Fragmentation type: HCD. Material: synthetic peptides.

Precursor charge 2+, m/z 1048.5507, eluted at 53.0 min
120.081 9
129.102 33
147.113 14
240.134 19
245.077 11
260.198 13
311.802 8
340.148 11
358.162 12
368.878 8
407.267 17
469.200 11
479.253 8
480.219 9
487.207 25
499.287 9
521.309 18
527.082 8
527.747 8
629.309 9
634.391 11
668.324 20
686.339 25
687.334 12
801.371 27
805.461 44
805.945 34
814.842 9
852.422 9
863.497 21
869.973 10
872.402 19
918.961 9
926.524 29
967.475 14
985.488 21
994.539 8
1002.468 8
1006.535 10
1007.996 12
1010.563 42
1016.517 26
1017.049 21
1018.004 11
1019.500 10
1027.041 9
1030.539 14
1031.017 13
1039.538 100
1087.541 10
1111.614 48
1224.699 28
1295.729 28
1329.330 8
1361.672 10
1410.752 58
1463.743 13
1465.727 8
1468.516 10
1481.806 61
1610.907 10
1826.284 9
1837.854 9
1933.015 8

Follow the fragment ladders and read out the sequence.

From precursor m/z 1048.5507 and charge 2+, the neutral mass comes to 2095.087 Da.

With water plus a proton (19.018) as the starting point, the y ladder from the C-terminus reads:
y1 147.113: +128.095 = K
y2 260.198: +113.085 = L/I
y3 407.267: +147.069 = F
y4 521.309: +114.042 = N
y5 634.391: +113.082 = L/I
y7 863.497: +229.106 = tentatively Q + T, order unknown
y8 1010.563: +147.066 = F
y9 1111.614: +101.051 = T
y10 1224.699: +113.085 = L/I
y11 1295.729: +71.030 = A
y12 1410.752: +115.023 = D
y13 1481.806: +71.054 = A
From: last y ion; to: whole peptide (MH+); difference: 614.29 = a gap, not read here

From a start of one proton (1.007), the b ions read from the N-terminal end:
b2 245.077: +244.070 = tentatively D + E, or M(+15.99) + P, order unknown
b3 358.162: +113.085 = L/I
b4 487.207: +129.045 = E
b6 686.339: +199.132 = tentatively A + K, order unknown
b7 801.371: +115.032 = D
b8 872.402: +71.031 = A
b9 985.488: +113.086 = L/I
b ion 1361.672: +376.184 = a gap, not read here

Given the precursor mass, the b ion at 487.207 and the y ion at 1481.806 break bonds that are 128.09 apart: K
Given the precursor mass, the b ion at 1361.672 and the y ion at 863.497 break bonds that are 128.07 apart: Q
Given the precursor mass, the b ion at 1361.672 and the y ion at 634.391 break bonds that are 101.04 apart: T

What the steps support is {244.070}LEKADALTFQTLNFLK; they leave the rest open. Leu and Ile weigh the same, so both are written L.

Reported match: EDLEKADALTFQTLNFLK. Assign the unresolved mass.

ED accounts for the 244.070 gap (calc. 244.070).
The peptide's calculated mass is 2095.084 Da.

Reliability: near certain, 99%
Ion assignments: 120.081 is immonium F | 129.102 is y1-H2O | 147.113 is y1 | 245.077 is b2 | 260.198 is y2 | 340.148 is b3-H2O | 358.162 is b3 | 407.267 is y3 | 469.200 is b4-H2O | 487.207 is b4 | 521.309 is y4 | 634.391 is y5 | 668.324 is b6-H2O | 686.339 is b6 | 801.371 is b7 | 805.461 is y14++ | 863.497 is y7 | 869.973 is y15++ | 872.402 is b8 | 918.961 is b16++ | 926.524 is y16++ | 967.475 is b9-H2O | 985.488 is b9 | 1010.563 is y8 | 1039.538 is parent-H2O++ | 1111.614 is y9 | 1224.699 is y10 | 1295.729 is y11 | 1361.672 is b12 | 1410.752 is y12 | 1481.806 is y13